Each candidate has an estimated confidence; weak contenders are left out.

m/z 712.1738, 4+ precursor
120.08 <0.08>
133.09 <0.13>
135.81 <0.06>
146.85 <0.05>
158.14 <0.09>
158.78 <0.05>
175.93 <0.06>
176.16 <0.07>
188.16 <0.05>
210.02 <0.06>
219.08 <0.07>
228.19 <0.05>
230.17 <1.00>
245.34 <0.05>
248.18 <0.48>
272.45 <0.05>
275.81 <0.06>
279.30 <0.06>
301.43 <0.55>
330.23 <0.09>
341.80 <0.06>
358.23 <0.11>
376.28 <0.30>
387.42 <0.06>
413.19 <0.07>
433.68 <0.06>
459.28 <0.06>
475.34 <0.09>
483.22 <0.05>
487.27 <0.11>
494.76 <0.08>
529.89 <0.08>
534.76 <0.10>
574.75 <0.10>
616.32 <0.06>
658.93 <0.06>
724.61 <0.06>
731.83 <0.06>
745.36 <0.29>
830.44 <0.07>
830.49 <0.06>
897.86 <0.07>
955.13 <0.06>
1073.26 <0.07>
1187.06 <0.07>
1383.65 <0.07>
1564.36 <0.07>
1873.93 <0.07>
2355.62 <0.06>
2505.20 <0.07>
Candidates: {"(tmt)-QEEELQAK(tmt)DEELLK(tmt)VK(tmt)": "near certain, 99%"}
Chemical formula: C115[13C]16H221N25[15N]4O39
Monoisotopic mass: 2844.6620 Da
Precursor mass error: +1.4 ppm
Matched intensity: 39%
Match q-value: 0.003
Protein match: Myosin-10 (Myh10, Q61879)
Precursor neutral mass: 2844.666 Da
Stretches of unproven order: L5-D9, L12-K14
Assigned peaks: 230.17 -> tag ion, 376.28 -> y1, 745.36 -> b4, 487.27 -> b2, 358.23 -> b1, 330.23 -> a1, 475.34 -> y2, 529.89 -> y5 2+, 459.28 -> a2, 658.93 -> y7 2+, 616.32 -> b3

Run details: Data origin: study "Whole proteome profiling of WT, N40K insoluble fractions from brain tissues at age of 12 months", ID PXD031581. Source species: Mus musculus. The sample: run type: fraction series; material: hippocampus; time: 12 months of age; extract: RIPA-insoluble fraction (8 M urea, 2% SDS); tmt mix: wild type and N40K transgenic; fraction: 35. Digestion was done with trypsin. Measured on Q Exactive HF (HCD).